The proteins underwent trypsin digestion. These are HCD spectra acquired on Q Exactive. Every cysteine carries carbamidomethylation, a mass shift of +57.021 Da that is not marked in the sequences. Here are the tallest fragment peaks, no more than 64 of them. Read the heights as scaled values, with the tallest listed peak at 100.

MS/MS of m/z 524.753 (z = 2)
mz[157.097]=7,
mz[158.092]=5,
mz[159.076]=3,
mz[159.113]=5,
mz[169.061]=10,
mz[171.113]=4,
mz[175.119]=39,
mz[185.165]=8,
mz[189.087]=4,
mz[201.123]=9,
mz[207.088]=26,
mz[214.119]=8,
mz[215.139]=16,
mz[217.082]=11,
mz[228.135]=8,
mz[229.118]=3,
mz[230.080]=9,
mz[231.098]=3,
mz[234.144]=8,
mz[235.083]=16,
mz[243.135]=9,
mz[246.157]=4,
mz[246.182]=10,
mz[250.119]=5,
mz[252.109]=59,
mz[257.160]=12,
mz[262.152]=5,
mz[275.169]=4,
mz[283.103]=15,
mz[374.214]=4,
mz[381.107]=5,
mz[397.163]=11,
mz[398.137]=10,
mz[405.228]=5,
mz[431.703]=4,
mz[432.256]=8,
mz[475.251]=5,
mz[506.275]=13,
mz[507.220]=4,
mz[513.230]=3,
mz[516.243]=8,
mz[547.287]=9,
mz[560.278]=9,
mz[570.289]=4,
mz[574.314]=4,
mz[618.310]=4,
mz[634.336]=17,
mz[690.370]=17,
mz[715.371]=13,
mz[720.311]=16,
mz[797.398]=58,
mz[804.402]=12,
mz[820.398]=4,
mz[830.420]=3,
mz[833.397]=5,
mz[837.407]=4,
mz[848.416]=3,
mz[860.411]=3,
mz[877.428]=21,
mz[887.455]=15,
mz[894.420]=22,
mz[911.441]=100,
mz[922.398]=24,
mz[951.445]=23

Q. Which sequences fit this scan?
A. HNYQTMVR
Reliability: high, 99%

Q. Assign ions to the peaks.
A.
| m/z | ion |
|---|---|
| 175.119 | y1 |
| 405.228 | y3 |
| 506.275 | y4 |
| 634.336 | y5 |
| 797.398 | y6 |
| 911.441 | y7 |
| 252.109 | b2 |
| 158.092 | y1-NH3 |
| 257.160 | y2-NH3 |
| 894.420 | y7-NH3 |
| 235.083 | b2-NH3 |
| 397.163 | b3-H2O |
| 516.243 | precursor-NH3^2 |
| 507.220 | internal-NYQT |

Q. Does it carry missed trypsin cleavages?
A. None.

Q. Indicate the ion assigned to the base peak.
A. Ion y7 is the peak at m/z 911.441: the last 7 residues (NYQTMVR), charge 1+.

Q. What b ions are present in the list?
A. b2.

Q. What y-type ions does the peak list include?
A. y1, y3, y4, y5, y6 and y7.